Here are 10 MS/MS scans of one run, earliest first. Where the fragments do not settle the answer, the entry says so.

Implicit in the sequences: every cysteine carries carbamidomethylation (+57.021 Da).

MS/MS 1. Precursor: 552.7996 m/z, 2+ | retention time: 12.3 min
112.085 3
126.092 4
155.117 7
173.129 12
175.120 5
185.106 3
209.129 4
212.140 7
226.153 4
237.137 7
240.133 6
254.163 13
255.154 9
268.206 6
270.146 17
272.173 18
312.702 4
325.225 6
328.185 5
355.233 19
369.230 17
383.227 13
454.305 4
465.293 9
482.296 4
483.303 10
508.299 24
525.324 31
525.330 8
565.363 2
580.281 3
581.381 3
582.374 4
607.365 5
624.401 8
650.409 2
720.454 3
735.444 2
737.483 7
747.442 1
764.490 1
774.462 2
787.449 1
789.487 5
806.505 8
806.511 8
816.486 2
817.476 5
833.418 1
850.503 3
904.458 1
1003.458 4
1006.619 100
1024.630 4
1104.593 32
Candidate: SLS(+79.97)LVPRPR
Certainty: 0.85
Not ruled out: S(+79.97)LSLVPRPR [0.10]
Molecular formula: C45H82N15O15P
Peak assignments (first sequence):
112.085 3 unknown
126.092 4 unknown
155.117 7 unknown
173.129 12 a2
175.120 5 y1
185.106 3 unknown
209.129 4 unknown
212.140 7 unknown
226.153 4 unknown
237.137 7 unknown
240.133 6 unknown
254.163 13 y2-H2O
255.154 9 unknown
268.206 6 unknown
270.146 17 b3-H3PO4
272.173 18 y2
312.702 4 y5(2+)
325.225 6 unknown
328.185 5 unknown
355.233 19 unknown
369.230 17 unknown
383.227 13 b4-H3PO4
454.305 4 unknown
465.293 9 unknown
482.296 4 b5-H3PO4
483.303 10 unknown
508.299 24 y4-NH3
525.324 31 y4
525.330 8 unknown
565.363 2 unknown
580.281 3 b5
581.381 3 unknown
582.374 4 unknown
607.365 5 y5-NH3
624.401 8 y5
650.409 2 unknown
720.454 3 y6-NH3
735.444 2 b7-H3PO4
737.483 7 y6
747.442 1 unknown
764.490 1 unknown
774.462 2 unknown
787.449 1 unknown
789.487 5 unknown
806.505 8 y7-H3PO4
806.511 8 unknown
816.486 2 unknown
817.476 5 unknown
833.418 1 b7
850.503 3 unknown
904.458 1 unknown
1003.458 4 unknown
1006.619 100 unknown
1024.630 4 unknown
1104.593 32 precursor

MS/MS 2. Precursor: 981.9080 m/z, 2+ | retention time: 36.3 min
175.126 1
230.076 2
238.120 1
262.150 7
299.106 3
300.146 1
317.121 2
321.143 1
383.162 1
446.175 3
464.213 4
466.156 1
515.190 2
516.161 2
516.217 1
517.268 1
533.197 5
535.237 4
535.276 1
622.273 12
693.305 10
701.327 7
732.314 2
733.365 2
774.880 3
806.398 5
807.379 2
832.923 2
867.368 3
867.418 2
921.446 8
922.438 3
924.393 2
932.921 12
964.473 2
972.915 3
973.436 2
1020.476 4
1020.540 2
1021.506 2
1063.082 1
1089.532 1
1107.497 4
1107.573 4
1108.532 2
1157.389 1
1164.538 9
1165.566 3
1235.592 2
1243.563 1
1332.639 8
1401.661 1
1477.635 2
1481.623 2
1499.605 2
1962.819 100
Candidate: DNSFS(+79.97)PAGSVDLASASDSR
Certainty: 0.99
Molecular formula: C76H120N23O36P
Peak assignments:
175.126 1 unknown
230.076 2 b2
238.120 1 unknown
262.150 7 y2
299.106 3 unknown
300.146 1 unknown
317.121 2 unknown
321.143 1 unknown
383.162 1 unknown
446.175 3 b4-H2O
464.213 4 y4
466.156 1 unknown
515.190 2 unknown
516.161 2 unknown
516.217 1 unknown
517.268 1 unknown
533.197 5 b5-H3PO4
535.237 4 y5
535.276 1 unknown
622.273 12 y6
693.305 10 y7
701.327 7 y15-H3PO4(2+)
732.314 2 unknown
733.365 2 unknown
774.880 3 y16-H3PO4(2+)
806.398 5 y8
807.379 2 unknown
832.923 2 unknown
867.368 3 y17(2+)
867.418 2 unknown
921.446 8 unknown
922.438 3 unknown
924.393 2 y18(2+)
932.921 12 precursor-H3PO4(2+)
964.473 2 unknown
972.915 3 precursor-H2O(2+)
973.436 2 unknown
1020.476 4 y10
1020.540 2 unknown
1021.506 2 unknown
1063.082 1 unknown
1089.532 1 y11-H2O
1107.497 4 unknown
1107.573 4 unknown
1108.532 2 unknown
1157.389 1 unknown
1164.538 9 y12
1165.566 3 unknown
1235.592 2 y13
1243.563 1 b13-H3PO4
1332.639 8 y14
1401.661 1 y15-H3PO4
1477.635 2 unknown
1481.623 2 b15-H2O
1499.605 2 b15
1962.819 100 unknown

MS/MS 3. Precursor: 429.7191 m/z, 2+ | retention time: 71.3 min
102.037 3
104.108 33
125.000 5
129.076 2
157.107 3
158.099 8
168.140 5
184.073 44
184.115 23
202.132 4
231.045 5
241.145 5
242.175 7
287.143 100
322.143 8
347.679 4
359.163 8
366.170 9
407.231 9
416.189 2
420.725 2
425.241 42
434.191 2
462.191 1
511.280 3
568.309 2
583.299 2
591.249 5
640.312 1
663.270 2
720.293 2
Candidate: (-17.03)-QLISDSGR
Certainty: 0.60
Not ruled out: something unlisted [0.40]
Peak assignments:
102.037 3 unknown
104.108 33 unknown
125.000 5 unknown
129.076 2 unknown
157.107 3 y1-H2O
158.099 8 unknown
168.140 5 unknown
184.073 44 unknown
184.115 23 unknown
202.132 4 unknown
231.045 5 unknown
241.145 5 unknown
242.175 7 unknown
287.143 100 unknown
322.143 8 unknown
347.679 4 unknown
359.163 8 unknown
366.170 9 unknown
407.231 9 b4-H2O
416.189 2 y4-H2O
420.725 2 unknown
425.241 42 b4
434.191 2 y4
462.191 1 unknown
511.280 3 unknown
568.309 2 unknown
583.299 2 unknown
591.249 5 unknown
640.312 1 unknown
663.270 2 unknown
720.293 2 unknown

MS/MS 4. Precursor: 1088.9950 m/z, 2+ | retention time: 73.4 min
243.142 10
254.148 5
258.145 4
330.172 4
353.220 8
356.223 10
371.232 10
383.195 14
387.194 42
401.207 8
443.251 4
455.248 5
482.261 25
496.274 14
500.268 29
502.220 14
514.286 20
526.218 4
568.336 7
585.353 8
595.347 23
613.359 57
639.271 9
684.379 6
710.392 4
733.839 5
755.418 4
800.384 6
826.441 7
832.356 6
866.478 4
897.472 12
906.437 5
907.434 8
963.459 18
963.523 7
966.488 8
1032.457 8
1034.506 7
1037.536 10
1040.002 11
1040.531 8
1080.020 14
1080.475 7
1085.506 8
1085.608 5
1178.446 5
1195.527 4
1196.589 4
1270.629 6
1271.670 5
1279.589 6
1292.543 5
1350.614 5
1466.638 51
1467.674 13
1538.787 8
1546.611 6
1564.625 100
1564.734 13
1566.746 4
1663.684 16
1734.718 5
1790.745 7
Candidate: LELSAVPSSYYS(+79.97)GQLDPDR
Certainty: 0.90
Not ruled out: LELSAVPSS(+79.97)YYSGQLDPDR [0.05]
Molecular formula: C92H142N23O36P
Peak assignments (first sequence):
243.142 10 unknown
254.148 5 unknown
258.145 4 int SAV
330.172 4 unknown
353.220 8 unknown
356.223 10 b3
371.232 10 unknown
383.195 14 unknown
387.194 42 y3
401.207 8 unknown
443.251 4 b4
455.248 5 unknown
482.261 25 unknown
496.274 14 b5-H2O
500.268 29 unknown
502.220 14 y4
514.286 20 b5
526.218 4 unknown
568.336 7 unknown
585.353 8 unknown
595.347 23 b6-H2O
613.359 57 b6
639.271 9 unknown
684.379 6 unknown
710.392 4 unknown
733.839 5 y13-H3PO4(2+)
755.418 4 unknown
800.384 6 y7
826.441 7 unknown
832.356 6 y14(2+)
866.478 4 b9-H2O
897.472 12 unknown
906.437 5 unknown
907.434 8 unknown
963.459 18 unknown
963.523 7 unknown
966.488 8 unknown
1032.457 8 y18(2+)
1034.506 7 unknown
1037.536 10 unknown
1040.002 11 precursor-H3PO4(2+)
1040.531 8 unknown
1080.020 14 unknown
1080.475 7 precursor-NH3(2+)
1085.506 8 unknown
1085.608 5 unknown
1178.446 5 unknown
1195.527 4 y10-H3PO4
1196.589 4 unknown
1270.629 6 unknown
1271.670 5 unknown
1279.589 6 unknown
1292.543 5 unknown
1350.614 5 unknown
1466.638 51 y13-H3PO4
1467.674 13 unknown
1538.787 8 unknown
1546.611 6 y13-H2O
1564.625 100 y13
1564.734 13 unknown
1566.746 4 unknown
1663.684 16 y14
1734.718 5 y15
1790.745 7 unknown

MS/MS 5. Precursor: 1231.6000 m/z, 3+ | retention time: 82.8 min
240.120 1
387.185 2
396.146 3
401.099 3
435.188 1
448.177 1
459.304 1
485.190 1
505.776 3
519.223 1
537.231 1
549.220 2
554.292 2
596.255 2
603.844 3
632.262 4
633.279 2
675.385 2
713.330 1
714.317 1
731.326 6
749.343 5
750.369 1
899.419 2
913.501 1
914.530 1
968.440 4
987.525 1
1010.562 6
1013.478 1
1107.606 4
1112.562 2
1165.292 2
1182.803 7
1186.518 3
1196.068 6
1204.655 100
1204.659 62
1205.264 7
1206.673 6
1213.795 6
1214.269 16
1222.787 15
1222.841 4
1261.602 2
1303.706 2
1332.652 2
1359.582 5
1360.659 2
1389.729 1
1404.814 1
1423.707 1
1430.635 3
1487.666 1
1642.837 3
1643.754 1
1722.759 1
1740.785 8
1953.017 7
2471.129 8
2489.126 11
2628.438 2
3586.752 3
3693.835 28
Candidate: TGFSSGPPPAS(+79.97)PPVAGGPVPSSYNTVPPPPDEIQLAK
Certainty: 0.90
Molecular formula: C164H251N40O55P
Peak assignments:
240.120 1 unknown
387.185 2 unknown
396.146 3 unknown
401.099 3 unknown
435.188 1 int PSSY
448.177 1 unknown
459.304 1 unknown
485.190 1 unknown
505.776 3 y9(2+)
519.223 1 b6-H2O
537.231 1 b6
549.220 2 unknown
554.292 2 unknown
596.255 2 unknown
603.844 3 unknown
632.262 4 unknown
633.279 2 unknown
675.385 2 unknown
713.330 1 b8-H2O
714.317 1 unknown
731.326 6 b8
749.343 5 unknown
750.369 1 unknown
899.419 2 b10
913.501 1 y8
914.530 1 unknown
968.440 4 b11-H3PO4
987.525 1 unknown
1010.562 6 y9
1013.478 1 unknown
1107.606 4 y10
1112.562 2 unknown
1165.292 2 unknown
1182.803 7 unknown
1186.518 3 unknown
1196.068 6 unknown
1204.655 100 unknown
1204.659 62 y11
1205.264 7 unknown
1206.673 6 unknown
1213.795 6 unknown
1214.269 16 unknown
1222.787 15 unknown
1222.841 4 unknown
1261.602 2 b14-H3PO4
1303.706 2 y12
1332.652 2 b15-H3PO4
1359.582 5 b14
1360.659 2 unknown
1389.729 1 unknown
1404.814 1 unknown
1423.707 1 unknown
1430.635 3 b15
1487.666 1 b16
1642.837 3 b19-H3PO4
1643.754 1 unknown
1722.759 1 b19-H2O
1740.785 8 b19
1953.017 7 y18
2471.129 8 b26-H2O
2489.126 11 b26
2628.438 2 unknown
3586.752 3 unknown
3693.835 28 unknown

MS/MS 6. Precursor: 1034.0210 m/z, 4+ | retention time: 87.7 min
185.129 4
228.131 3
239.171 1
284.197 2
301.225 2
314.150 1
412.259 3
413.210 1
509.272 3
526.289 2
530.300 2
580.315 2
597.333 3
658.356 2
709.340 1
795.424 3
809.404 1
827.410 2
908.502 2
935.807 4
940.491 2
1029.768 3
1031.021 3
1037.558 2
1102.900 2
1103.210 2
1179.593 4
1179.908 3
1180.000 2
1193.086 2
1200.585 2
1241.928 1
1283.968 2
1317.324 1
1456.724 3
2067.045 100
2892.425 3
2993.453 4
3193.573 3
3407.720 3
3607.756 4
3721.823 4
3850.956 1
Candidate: IAVQNAETLSLTS(+79.97)PRSPTGSTTSALLQQYELHQQQVR
Certainty: 0.30
Not ruled out: IAVQNAETLSLTSPRS(+79.97)PTGSTTSALLQQYELHQQQVR [0.25]; IAVQNAETLSLTSPRSPTGS(+79.97)TTSALLQQYELHQQQVR [0.05]; IAVQNAETLSLTSPRSPTGSTTS(+79.97)ALLQQYELHQQQVR [0.05]; something unlisted [0.35]
Peak assignments (first sequence):
185.129 4 b2
228.131 3 unknown
239.171 1 unknown
284.197 2 b3
301.225 2 unknown
314.150 1 unknown
412.259 3 b4
413.210 1 unknown
509.272 3 b5-NH3
526.289 2 b5
530.300 2 y4
580.315 2 b6-NH3
597.333 3 b6
658.356 2 y5
709.340 1 b7-NH3
795.424 3 y6
809.404 1 b8-H2O
827.410 2 b8
908.502 2 y7
935.807 4 unknown
940.491 2 unknown
1029.768 3 precursor-NH3(4+)
1031.021 3 unknown
1037.558 2 y8
1102.900 2 y29(3+)
1103.210 2 unknown
1179.593 4 y31(3+)
1179.908 3 unknown
1180.000 2 unknown
1193.086 2 unknown
1200.585 2 unknown
1241.928 1 unknown
1283.968 2 y34(3+)
1317.324 1 unknown
1456.724 3 y11
2067.045 100 precursor(2+)
2892.425 3 y25
2993.453 4 y26
3193.573 3 y28
3407.720 3 y30
3607.756 4 y32
3721.823 4 y33
3850.956 1 y35-H3PO4

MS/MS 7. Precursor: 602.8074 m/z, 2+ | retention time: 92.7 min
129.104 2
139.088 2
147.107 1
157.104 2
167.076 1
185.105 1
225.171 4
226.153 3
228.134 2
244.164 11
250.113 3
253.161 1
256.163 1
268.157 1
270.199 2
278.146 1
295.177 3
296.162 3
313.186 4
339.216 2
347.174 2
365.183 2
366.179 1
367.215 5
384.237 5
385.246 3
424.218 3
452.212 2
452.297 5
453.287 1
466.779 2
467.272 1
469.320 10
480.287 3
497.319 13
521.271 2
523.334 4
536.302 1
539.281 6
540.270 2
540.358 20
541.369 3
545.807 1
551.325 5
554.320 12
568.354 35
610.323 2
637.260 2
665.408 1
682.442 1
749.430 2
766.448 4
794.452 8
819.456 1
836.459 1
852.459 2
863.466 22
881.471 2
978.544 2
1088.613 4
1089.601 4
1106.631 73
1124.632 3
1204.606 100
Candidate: RLNLAPES(+79.97)PK
Certainty: 0.99
Molecular formula: C49H86N15O18P
Peak assignments:
129.104 2 y1-H2O
139.088 2 unknown
147.107 1 unknown
157.104 2 unknown
167.076 1 unknown
185.105 1 unknown
225.171 4 unknown
226.153 3 y2-H2O
228.134 2 unknown
244.164 11 y2
250.113 3 unknown
253.161 1 b2-NH3
256.163 1 unknown
268.157 1 unknown
270.199 2 unknown
278.146 1 unknown
295.177 3 unknown
296.162 3 unknown
313.186 4 y3-H3PO4
339.216 2 unknown
347.174 2 unknown
365.183 2 unknown
366.179 1 unknown
367.215 5 unknown
384.237 5 b3
385.246 3 unknown
424.218 3 unknown
452.212 2 unknown
452.297 5 unknown
453.287 1 unknown
466.779 2 unknown
467.272 1 unknown
469.320 10 a4
480.287 3 b4-NH3
497.319 13 b4
521.271 2 unknown
523.334 4 unknown
536.302 1 unknown
539.281 6 y5-H3PO4
540.270 2 unknown
540.358 20 a5
541.369 3 unknown
545.807 1 unknown
551.325 5 b5-NH3
554.320 12 unknown
568.354 35 b5
610.323 2 y6-H3PO4
637.260 2 y5
665.408 1 b6
682.442 1 unknown
749.430 2 unknown
766.448 4 unknown
794.452 8 b7
819.456 1 unknown
836.459 1 unknown
852.459 2 unknown
863.466 22 b8-H3PO4
881.471 2 unknown
978.544 2 unknown
1088.613 4 unknown
1089.601 4 unknown
1106.631 73 unknown
1124.632 3 unknown
1204.606 100 precursor

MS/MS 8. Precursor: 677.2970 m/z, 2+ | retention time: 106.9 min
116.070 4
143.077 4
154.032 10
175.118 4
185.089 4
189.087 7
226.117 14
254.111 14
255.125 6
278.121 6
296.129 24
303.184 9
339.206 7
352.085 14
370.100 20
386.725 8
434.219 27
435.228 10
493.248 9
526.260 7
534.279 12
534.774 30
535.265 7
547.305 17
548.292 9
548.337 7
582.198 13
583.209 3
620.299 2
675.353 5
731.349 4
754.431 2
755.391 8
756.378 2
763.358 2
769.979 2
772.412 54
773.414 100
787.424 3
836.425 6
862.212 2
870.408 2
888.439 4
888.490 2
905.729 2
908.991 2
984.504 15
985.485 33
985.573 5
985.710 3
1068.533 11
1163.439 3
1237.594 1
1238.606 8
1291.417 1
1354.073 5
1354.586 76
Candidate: STT(+79.97)PDPQLMQR
Certainty: 0.95
Molecular formula: C52H89N16O22PS
Peak assignments:
116.070 4 unknown
143.077 4 unknown
154.032 10 unknown
175.118 4 y1
185.089 4 unknown
189.087 7 b2
226.117 14 unknown
254.111 14 unknown
255.125 6 unknown
278.121 6 unknown
296.129 24 unknown
303.184 9 unknown
339.206 7 unknown
352.085 14 b3-H2O
370.100 20 b3
386.725 8 unknown
434.219 27 y3
435.228 10 unknown
493.248 9 unknown
526.260 7 unknown
534.279 12 y9-H3PO4(2+)
534.774 30 unknown
535.265 7 unknown
547.305 17 y4
548.292 9 unknown
548.337 7 unknown
582.198 13 unknown
583.209 3 unknown
620.299 2 unknown
675.353 5 y5
731.349 4 unknown
754.431 2 unknown
755.391 8 y6-NH3
756.378 2 unknown
763.358 2 unknown
769.979 2 unknown
772.412 54 y6
773.414 100 unknown
787.424 3 unknown
836.425 6 unknown
862.212 2 unknown
870.408 2 y7-NH3
888.439 4 unknown
888.490 2 unknown
905.729 2 unknown
908.991 2 unknown
984.504 15 y8
985.485 33 unknown
985.573 5 unknown
985.710 3 unknown
1068.533 11 unknown
1163.439 3 unknown
1237.594 1 unknown
1238.606 8 unknown
1291.417 1 unknown
1354.073 5 unknown
1354.586 76 unknown

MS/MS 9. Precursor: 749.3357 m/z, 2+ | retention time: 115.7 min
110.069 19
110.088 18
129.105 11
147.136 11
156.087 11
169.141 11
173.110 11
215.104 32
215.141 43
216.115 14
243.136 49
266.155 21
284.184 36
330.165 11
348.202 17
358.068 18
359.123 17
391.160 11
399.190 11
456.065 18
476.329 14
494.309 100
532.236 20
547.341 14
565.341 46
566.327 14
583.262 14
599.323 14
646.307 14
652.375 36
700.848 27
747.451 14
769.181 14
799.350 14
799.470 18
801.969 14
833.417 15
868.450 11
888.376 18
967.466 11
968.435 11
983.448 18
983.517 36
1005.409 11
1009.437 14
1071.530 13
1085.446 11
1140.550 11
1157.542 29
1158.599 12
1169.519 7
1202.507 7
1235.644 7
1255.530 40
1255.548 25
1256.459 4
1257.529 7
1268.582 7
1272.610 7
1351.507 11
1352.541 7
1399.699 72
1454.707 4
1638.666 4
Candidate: LESSDS(+79.97)FSAPLHK
Certainty: 0.65
Not ruled out: LESS(+79.97)DSFSAPLHK [0.30]
Peak assignments (first sequence):
110.069 19 Imm-H
110.088 18 unknown
129.105 11 unknown
147.136 11 unknown
156.087 11 unknown
169.141 11 unknown
173.110 11 unknown
215.104 32 unknown
215.141 43 a2
216.115 14 unknown
243.136 49 b2
266.155 21 unknown
284.184 36 unknown
330.165 11 b3
348.202 17 int PLH
358.068 18 unknown
359.123 17 unknown
391.160 11 unknown
399.190 11 b4-H2O
456.065 18 unknown
476.329 14 unknown
494.309 100 y4
532.236 20 y9-H2O(2+)
547.341 14 unknown
565.341 46 y5
566.327 14 unknown
583.262 14 unknown
599.323 14 unknown
646.307 14 unknown
652.375 36 y6
700.848 27 unknown
747.451 14 unknown
769.181 14 unknown
799.350 14 unknown
799.470 18 unknown
801.969 14 unknown
833.417 15 unknown
868.450 11 y8-H3PO4
888.376 18 unknown
967.466 11 unknown
968.435 11 unknown
983.448 18 unknown
983.517 36 unknown
1005.409 11 unknown
1009.437 14 unknown
1071.530 13 unknown
1085.446 11 unknown
1140.550 11 unknown
1157.542 29 y11-H3PO4
1158.599 12 unknown
1169.519 7 unknown
1202.507 7 unknown
1235.644 7 unknown
1255.530 40 y11
1255.548 25 unknown
1256.459 4 unknown
1257.529 7 unknown
1268.582 7 unknown
1272.610 7 unknown
1351.507 11 unknown
1352.541 7 unknown
1399.699 72 unknown
1454.707 4 unknown
1638.666 4 unknown

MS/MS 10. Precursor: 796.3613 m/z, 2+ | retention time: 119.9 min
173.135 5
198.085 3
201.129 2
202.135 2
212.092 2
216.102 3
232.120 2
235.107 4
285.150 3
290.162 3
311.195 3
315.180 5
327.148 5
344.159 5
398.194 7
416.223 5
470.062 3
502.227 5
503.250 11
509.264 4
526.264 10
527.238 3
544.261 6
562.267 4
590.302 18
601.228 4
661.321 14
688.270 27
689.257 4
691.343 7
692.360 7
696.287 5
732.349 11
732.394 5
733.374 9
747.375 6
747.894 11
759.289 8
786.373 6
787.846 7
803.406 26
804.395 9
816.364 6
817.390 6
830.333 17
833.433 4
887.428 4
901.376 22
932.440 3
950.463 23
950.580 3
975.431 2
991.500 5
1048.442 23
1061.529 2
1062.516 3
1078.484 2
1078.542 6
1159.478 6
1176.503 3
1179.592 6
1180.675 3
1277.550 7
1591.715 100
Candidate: SLNTQFAAASSTAS(+79.97)R
Certainty: 0.90
Not ruled out: SLNTQFAAASST(+79.97)ASR [0.10]
Molecular formula: C62H103N20O27P
Peak assignments (first sequence):
173.135 5 unknown
198.085 3 unknown
201.129 2 unknown
202.135 2 unknown
212.092 2 unknown
216.102 3 unknown
232.120 2 unknown
235.107 4 unknown
285.150 3 unknown
290.162 3 unknown
311.195 3 unknown
315.180 5 y3-H3PO4
327.148 5 unknown
344.159 5 unknown
398.194 7 unknown
416.223 5 y4-H3PO4
470.062 3 unknown
502.227 5 unknown
503.250 11 y5-H3PO4
509.264 4 unknown
526.264 10 b5-H2O
527.238 3 b5-NH3
544.261 6 unknown
562.267 4 unknown
590.302 18 y12-H3PO4(2+)
601.228 4 y5
661.321 14 y7-H3PO4
688.270 27 y6
689.257 4 unknown
691.343 7 b6
692.360 7 unknown
696.287 5 unknown
732.349 11 unknown
732.394 5 unknown
733.374 9 unknown
747.375 6 precursor-H3PO4(2+)
747.894 11 unknown
759.289 8 y7
786.373 6 unknown
787.846 7 precursor-NH3(2+)
803.406 26 y9-H3PO4
804.395 9 unknown
816.364 6 unknown
817.390 6 unknown
830.333 17 y8
833.433 4 unknown
887.428 4 b9-NH3
901.376 22 y9
932.440 3 unknown
950.463 23 y10-H3PO4
950.580 3 unknown
975.431 2 unknown
991.500 5 b10
1048.442 23 y10
1061.529 2 unknown
1062.516 3 unknown
1078.484 2 unknown
1078.542 6 y11-H3PO4
1159.478 6 y11-NH3
1176.503 3 y11
1179.592 6 y12-H3PO4
1180.675 3 unknown
1277.550 7 y12
1591.715 100 precursor

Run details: The peptides come from proteins digested with trypsin. Spectrometer: TripleTOF 5600.